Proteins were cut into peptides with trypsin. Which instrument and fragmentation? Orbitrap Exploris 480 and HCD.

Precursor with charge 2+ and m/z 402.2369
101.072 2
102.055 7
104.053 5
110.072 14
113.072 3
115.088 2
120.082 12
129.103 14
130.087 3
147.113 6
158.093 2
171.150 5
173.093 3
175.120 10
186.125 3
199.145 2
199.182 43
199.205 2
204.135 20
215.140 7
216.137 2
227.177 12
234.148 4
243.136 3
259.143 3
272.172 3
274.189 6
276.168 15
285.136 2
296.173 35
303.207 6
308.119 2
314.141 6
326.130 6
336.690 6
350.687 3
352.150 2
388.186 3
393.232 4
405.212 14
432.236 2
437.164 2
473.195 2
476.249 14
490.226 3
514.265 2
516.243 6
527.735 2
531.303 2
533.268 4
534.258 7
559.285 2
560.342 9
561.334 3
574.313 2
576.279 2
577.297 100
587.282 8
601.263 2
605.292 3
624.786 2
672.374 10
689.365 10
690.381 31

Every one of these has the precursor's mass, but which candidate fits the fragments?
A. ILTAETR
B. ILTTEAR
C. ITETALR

ILTAETR, listed as A.

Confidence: 99%
Peak labels:
y1 175.120
y2 276.168
y3 405.212
y4 476.249
y5 577.297
y6 690.381
b2 227.177
y1-17 158.093
y2-17 259.143
y3-17 388.186
y5-18 559.285
y6-18 672.374
y6-18(2+) 336.690
a2 199.182
parent-18(2+) 393.232
int. TA 173.093
int. LT 215.140
E immonium 102.055
Probably mixed in: GMHFQAEGNSK [z=3] - y1 147.113, y2 234.148, b3 326.130, b4 473.195, y5 534.258, y6 605.292